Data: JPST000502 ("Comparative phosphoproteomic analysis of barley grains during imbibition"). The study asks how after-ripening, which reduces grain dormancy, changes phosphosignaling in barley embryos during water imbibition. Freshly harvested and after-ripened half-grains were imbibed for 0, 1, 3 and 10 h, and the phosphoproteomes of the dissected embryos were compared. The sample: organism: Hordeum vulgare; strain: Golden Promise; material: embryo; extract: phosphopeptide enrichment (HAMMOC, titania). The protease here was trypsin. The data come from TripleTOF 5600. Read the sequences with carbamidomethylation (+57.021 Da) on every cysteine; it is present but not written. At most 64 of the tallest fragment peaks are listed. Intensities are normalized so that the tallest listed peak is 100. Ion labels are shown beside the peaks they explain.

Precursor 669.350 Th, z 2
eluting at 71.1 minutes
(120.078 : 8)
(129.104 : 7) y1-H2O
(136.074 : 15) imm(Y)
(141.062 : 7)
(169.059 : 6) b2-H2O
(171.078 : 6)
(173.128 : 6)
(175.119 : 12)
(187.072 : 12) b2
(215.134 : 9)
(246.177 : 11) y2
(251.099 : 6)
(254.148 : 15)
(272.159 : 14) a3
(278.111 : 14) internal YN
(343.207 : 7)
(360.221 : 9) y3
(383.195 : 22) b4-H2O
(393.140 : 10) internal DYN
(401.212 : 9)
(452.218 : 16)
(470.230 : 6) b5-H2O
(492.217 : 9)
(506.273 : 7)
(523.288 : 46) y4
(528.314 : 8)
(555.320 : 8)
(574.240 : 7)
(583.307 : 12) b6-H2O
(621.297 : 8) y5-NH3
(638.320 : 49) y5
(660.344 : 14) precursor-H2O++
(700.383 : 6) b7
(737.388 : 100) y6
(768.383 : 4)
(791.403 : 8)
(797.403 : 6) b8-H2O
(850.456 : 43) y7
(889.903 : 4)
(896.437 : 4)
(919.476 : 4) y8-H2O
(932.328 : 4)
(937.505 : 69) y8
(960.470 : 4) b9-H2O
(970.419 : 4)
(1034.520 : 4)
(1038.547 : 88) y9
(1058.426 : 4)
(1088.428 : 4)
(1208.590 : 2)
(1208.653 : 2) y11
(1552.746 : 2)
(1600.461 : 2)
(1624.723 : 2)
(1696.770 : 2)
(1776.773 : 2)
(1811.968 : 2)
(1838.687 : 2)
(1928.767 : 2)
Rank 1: EGLTSLVDYNVK - confident, 99%
Molecular formula: C59H96N14O21 | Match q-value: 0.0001 | Measured neutral mass: 1336.685 Da